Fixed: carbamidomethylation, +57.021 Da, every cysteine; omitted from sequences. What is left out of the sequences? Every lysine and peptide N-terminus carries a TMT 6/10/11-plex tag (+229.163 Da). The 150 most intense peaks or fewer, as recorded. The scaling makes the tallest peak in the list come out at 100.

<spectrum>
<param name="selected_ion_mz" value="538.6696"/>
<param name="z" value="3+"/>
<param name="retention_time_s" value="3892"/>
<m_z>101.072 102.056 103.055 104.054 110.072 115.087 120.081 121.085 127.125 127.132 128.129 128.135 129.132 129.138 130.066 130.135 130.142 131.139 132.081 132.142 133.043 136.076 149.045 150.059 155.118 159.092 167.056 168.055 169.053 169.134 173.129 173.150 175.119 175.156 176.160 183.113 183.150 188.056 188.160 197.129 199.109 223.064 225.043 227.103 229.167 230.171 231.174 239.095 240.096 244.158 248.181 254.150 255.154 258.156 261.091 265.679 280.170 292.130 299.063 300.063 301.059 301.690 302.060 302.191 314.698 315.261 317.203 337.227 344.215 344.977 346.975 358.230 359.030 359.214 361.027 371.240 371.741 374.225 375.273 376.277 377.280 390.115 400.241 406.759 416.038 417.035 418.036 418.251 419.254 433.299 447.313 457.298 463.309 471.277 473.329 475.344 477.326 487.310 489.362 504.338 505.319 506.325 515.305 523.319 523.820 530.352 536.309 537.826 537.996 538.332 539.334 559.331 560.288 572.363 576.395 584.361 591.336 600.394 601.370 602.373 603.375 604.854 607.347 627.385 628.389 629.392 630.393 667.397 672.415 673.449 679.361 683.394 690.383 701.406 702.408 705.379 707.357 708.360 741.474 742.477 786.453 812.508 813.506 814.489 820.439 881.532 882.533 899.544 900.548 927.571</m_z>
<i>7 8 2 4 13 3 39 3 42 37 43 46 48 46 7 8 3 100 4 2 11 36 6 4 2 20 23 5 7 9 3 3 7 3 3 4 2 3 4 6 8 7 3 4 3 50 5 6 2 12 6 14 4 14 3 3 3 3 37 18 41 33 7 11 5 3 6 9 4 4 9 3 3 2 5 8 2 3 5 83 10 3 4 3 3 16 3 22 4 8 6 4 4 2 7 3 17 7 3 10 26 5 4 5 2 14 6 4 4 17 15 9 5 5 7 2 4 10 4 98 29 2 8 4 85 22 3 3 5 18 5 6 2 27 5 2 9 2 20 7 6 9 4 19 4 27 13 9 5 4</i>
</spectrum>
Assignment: STPLLASLPEK
Confidence in the match: 0.99
Other possibilities: n/a
PTMs: only the fixed ones; Molecular formula: C68[13C]8H130N14[15N]2O21; Calculated mass: 1612.9806 Da; Mass error: +4.0 ppm; Backbone bonds with an ion: 10 of 10; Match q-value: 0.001; Organism: Oreochromis niloticus; Neutral mass: 1612.987 Da; Specificity: one end was not made by the enzyme; Order not shown by the fragments: none
Peak labels: 376.277 is y1, 505.319 is y2, 602.373 is y3, 301.690 is y3^2, 358.230 is y4^2, 317.203 is b1, 418.251 is b2, 515.305 is b3, 628.389 is b4, 741.474 is b5, 812.508 is b6, 899.544 is b7, 244.158 is y2-18^2, 584.361 is y3-18, 400.241 is b2-18, 881.532 is b7-18, 487.310 is a3, 600.394 is a4, 102.056 is imm. E, 230.171 is cleaved tag, 127.125 is reporter ion, 127.132 is reporter ion, 128.129 is reporter ion, 128.135 is reporter ion, 129.132 is reporter ion, 129.138 is reporter ion, 130.135 is reporter ion, 130.142 is reporter ion, 131.139 is reporter ion, 132.142 is reporter ion isotope, 231.174 is cleaved tag isotope, 302.191 is y3^2 isotope, 377.280 is y1 isotope, 419.254 is b2 isotope, 506.325 is y2 isotope, 603.375 is y3 isotope, 629.392 is b4 isotope, 630.393 is b4 2nd isotope, 742.477 is b5 isotope, 813.506 is b6 isotope, 882.533 is b7-18 isotope, 900.548 is b7 isotope

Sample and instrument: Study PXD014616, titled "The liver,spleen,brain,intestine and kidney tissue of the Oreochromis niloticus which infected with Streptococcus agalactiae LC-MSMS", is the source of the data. This one is from Oreochromis niloticus niloticus. Sample conditions: fraction: 5. Protease for the digest: trypsin. Spectra were recorded on Q Exactive using HCD fragmentation.